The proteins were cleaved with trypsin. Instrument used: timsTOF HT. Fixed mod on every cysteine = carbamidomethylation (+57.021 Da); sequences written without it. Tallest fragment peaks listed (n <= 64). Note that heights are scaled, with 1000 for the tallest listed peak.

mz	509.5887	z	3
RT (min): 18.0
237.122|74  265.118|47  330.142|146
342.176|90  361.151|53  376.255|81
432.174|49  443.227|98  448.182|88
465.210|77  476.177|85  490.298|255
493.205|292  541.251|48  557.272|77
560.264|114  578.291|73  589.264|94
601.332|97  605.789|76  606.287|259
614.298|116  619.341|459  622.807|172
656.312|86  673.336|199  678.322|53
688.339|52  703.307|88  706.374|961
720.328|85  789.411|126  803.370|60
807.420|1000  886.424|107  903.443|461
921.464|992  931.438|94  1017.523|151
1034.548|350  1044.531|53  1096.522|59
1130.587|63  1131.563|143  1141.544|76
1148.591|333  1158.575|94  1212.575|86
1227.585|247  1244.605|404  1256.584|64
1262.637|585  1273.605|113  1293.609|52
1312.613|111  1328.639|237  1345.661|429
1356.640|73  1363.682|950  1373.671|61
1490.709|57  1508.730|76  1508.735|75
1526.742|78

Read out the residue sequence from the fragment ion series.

In neutral form, the 3+ precursor at m/z 509.5887 has a mass of 1525.744 Da.

y ladder, read from the C-terminal end, beginning with water plus a proton (19.018):
y(n) 376.255: +357.237 = an unresolved gap
y(n) 490.298: +114.043 = N
y(n) 619.341: +129.043 = E
y(n) 706.374: +87.033 = S
y(n) 807.420: +101.046 = T
y(n) 921.464: +114.044 = N
y(n) 1034.548: +113.084 = L/I
y(n) 1148.591: +114.043 = N
y(n) 1262.637: +114.046 = N
y(n) 1363.682: +101.045 = T
Subtracting the last y ion from MH+: 163.07 = Y

b series, read from the N-terminus, starting from a proton (1.007):
b2 265.118: +264.111 = a gap (could be T + Y, in either order)
b4 493.205: +228.087 = a gap (could be M + P, or N + N, in either order)
b5 606.287: +113.082 = L/I
b6 720.328: +114.041 = N

Together the steps give YTNNLNTSEN<357.237>, with each open stretch written as its mass. L is written for L/I.

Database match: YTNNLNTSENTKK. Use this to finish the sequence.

357.237 Da is TKK, whose residues add up to 357.238.
Peptide mass: 1525.737 Da (calculated).

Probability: 0.99
Ions assigned:
y(3)	376.255
y(4)	490.298
y(5)	619.341
y(6)	706.374
y(7)	807.420
y(8)	921.464
y(9)	1034.548
y(10)	1148.591
y(11)	1262.637
y(12)	1363.682
b(2)	265.118
b(4)	493.205
b(5)	606.287
b(6)	720.328
y(5)-H2O	601.332
y(7)-H2O	789.411
y(9)-NH3	1017.523
y(10)-H2O	1130.587
y(10)-NH3	1131.563
y(12)-H2O	1345.661
y(12)-H2O 2+	673.336
b(3)-H2O	361.151
b(4)-NH3	476.177
b(5)-NH3	589.264
b(6)-NH3	703.307
b(7)-H2O	803.370
a(2)	237.122
a(4)	465.210
a(5)	578.291
prec	1526.742
internal-TNN	330.142
internal-NNL	342.176
internal-NTSE	432.174
internal-TNNL	443.227